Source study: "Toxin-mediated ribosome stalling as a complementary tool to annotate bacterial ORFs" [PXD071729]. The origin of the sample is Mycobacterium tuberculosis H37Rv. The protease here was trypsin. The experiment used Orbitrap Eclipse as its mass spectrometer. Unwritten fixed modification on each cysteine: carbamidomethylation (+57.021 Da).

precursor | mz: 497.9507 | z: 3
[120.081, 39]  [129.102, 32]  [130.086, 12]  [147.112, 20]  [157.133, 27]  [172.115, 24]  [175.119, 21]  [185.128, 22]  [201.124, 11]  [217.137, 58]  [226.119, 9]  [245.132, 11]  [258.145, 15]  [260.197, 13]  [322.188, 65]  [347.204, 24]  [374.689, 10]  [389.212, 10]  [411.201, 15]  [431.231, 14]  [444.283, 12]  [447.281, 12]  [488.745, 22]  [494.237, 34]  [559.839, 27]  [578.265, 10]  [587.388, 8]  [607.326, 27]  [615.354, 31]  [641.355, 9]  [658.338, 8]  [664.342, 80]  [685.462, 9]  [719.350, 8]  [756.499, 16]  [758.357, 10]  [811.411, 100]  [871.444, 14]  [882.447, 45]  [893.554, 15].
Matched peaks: {"y1 +K": 147.112, "y2 +L": 260.197, "y6": 685.462, "y7 +A": 756.499, "y8 +H": 893.554, "y8^2": 447.281, "y10^2 +PQ": 559.839, "b2 +MI": 245.132, "y1-H2O": 129.102, "y1-NH3": 130.086, "y11-H2O^2": 615.354, "a2": 217.137}
Best candidate: MIEPQHAVNIVLK (99%)
PTMs: none; Chemical formula: C67H114N18O18S; Calculated monoisotopic mass: 1490.8279 Da; Precursor error: +1.6 ppm; Explained intensity: 27%; Bonds covered: 7 of 12; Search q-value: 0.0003; Protein match: Conserved protein (Rv2314c, P71898); Observed mass: 1490.830 Da; Residues whose order the peaks leave open: M1-I2, P4-Q5, V8-V11
Another precursor seems to contribute: LAFGIGDFR (2+), giving y1 175.119, b2 185.128, y2 322.188, y4 494.237, y6 664.342, y7 811.411, y8 882.447